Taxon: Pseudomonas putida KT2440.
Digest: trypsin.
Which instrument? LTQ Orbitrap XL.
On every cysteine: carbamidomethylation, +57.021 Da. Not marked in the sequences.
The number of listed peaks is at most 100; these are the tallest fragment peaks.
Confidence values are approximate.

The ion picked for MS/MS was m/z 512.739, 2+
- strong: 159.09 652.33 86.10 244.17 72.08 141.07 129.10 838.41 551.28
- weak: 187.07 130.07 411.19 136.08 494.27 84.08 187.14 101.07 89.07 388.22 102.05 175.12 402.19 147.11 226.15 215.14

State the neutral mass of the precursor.
The value is 1023.463 Da, the product of (m/z − 1.00728) and 2.

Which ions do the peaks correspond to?
m/z 147.11: y1 +K
m/z 244.17: y2 +P
m/z 388.22: y4 +GS
m/z 551.28: y5 +Y
m/z 652.33: y6 +T
m/z 838.41: y7 +W
m/z 187.07: b2 +GE
m/z 129.10: y1-H2O
m/z 226.15: y2-H2O
m/z 411.19: y7-NH3++
m/z 84.08: immonium K-NH3
m/z 102.05: immonium E
m/z 136.08: immonium Y

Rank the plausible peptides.
GEWTYGSPK - 99%